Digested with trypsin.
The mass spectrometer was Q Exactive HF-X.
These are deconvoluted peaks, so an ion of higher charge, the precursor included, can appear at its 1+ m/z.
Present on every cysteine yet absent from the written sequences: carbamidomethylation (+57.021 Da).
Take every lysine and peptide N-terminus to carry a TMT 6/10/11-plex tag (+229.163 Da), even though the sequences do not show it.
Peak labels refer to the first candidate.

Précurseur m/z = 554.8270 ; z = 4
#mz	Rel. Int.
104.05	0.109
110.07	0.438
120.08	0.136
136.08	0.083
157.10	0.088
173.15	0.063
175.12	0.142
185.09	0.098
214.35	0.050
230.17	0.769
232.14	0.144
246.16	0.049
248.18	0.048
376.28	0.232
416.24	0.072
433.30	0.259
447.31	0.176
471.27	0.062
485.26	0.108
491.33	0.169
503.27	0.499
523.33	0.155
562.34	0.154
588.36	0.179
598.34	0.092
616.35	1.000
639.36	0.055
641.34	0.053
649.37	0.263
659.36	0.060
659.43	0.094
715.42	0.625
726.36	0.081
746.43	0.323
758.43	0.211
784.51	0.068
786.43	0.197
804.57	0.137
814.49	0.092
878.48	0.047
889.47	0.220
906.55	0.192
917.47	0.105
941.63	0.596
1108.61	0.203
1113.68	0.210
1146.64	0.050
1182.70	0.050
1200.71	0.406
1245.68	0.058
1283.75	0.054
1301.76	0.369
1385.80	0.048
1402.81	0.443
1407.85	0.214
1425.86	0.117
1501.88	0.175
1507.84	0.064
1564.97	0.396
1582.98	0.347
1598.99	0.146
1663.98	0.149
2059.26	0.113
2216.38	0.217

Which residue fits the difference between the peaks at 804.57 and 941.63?
Here the gap is 137.06, a match for histidine (H) with its residue mass of 137.06.

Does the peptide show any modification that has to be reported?
No.

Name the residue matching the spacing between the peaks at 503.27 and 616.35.
The peaks are 113.08 apart, matching leucine or isoleucine (L/I) with residue mass 113.08.

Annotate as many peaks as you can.
* 110.07 = imm. H
* 230.17 = tag ion
* 376.28 = y1
* 416.24 = b2
* 447.31 = y2
* 485.26 = b3-H2O
* 503.27 = b3
* 588.36 = a4
* 598.34 = b4-H2O
* 616.35 = b4
* 715.42 = b5
* 804.57 = y3
* 814.49 = b6
* 941.63 = y4
* 1113.68 = y6
* 1182.70 = y7-H2O
* 1200.71 = y7
* 1283.75 = y8-H2O
* 1301.76 = y8
* 1402.81 = y9
* 1501.88 = y10

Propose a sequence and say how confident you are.
DASLVVTTSGDHKAK
Certainty: confident, 99%

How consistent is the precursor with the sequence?
The computed m/z is 554.8268; the error is therefore +0.4 ppm.

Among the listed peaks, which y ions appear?
y1, y2, y3, y4, y6, y7, y8, y9 and y10.